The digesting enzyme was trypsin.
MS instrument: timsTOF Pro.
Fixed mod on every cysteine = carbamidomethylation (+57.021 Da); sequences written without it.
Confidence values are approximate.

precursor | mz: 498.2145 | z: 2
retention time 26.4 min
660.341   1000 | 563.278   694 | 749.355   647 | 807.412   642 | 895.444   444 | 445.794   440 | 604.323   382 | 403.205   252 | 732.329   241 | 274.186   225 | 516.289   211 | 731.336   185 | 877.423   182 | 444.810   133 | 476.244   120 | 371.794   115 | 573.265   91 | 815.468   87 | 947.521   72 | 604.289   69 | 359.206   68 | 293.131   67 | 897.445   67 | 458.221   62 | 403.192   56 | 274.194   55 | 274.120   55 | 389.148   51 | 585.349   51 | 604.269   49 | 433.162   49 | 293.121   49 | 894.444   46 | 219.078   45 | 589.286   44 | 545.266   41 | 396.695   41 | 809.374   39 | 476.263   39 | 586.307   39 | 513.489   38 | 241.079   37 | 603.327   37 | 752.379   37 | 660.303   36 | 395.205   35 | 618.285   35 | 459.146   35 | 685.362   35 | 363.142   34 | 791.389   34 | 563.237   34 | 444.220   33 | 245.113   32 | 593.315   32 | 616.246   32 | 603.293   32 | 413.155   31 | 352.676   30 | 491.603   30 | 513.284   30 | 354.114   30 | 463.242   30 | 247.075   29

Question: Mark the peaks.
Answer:
274.186 → y_2
476.244 → y_4
563.278 → y_5
749.355 → y_6
247.075 → b_2
545.266 → y_5-H2O
731.336 → y_6-H2O
732.329 → y_6-NH3
219.078 → a_2

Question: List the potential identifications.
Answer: DMWSSDVR, probability 98%
Probably co-isolated: VSFGSIGGGGR/2 at m/z 497.26, with y_5 403.205, y_6 516.289, y_8 660.341, y_9 807.412, y_10 894.444